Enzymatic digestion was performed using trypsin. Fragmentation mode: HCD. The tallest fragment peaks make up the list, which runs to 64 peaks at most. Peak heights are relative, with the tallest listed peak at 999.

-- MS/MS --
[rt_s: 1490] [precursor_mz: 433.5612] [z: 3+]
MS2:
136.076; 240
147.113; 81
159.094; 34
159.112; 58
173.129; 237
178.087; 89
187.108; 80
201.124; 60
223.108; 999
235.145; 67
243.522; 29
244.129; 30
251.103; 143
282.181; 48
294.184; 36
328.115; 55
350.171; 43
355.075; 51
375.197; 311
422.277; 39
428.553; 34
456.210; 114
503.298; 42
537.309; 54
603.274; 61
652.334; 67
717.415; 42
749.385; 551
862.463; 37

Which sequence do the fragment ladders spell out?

With a charge of 3+, the precursor at m/z 433.5612 amounts to 1297.662 Da as a neutral molecule.

The y series is read from the C-terminus and starts from water plus a proton (19.018):
y1 147.113: +128.095 = K
y2 294.184: +147.071 = F
y3 422.277: +128.093 = K
y4 537.309: +115.032 = D
y5 652.334: +115.025 = D
y6 749.385: +97.051 = P
y7 862.463: +113.078 = L/I
Delta (MH+ - last y): 436.21 = an unresolved gap

b series from the N-terminal end, starting value H+ (1.007):
b2 251.103: +250.096 = a gap, perhaps S + Y
b3 350.171: +99.068 = V

Between the cleavages of b 350.171 and y 862.463, by the precursor mass: 87.04 = S

These steps get as far as [250.096 Da]VSLPDDKFK, leaving the gaps open. I and L are not distinguished.

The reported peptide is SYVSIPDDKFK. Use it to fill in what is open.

250.096: SY, 250.095 by calculation
Peptide mass: 1297.655 Da (calculated).

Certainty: 0.99
Peak labels:
136.076: imm Y
147.113: y1+
159.112: int(VS-CO)
173.129: int(SI-CO)
187.108: int(VS)
201.124: int(SI)
223.108: a2+
244.129: int(DK)
251.103: b2+
294.184: y2+
328.115: int(PDD)
350.171: b3+
375.197: y6++
422.277: y3+
456.210: int(PDDK)
537.309: y4+
652.334: y5+
749.385: y6+
862.463: y7+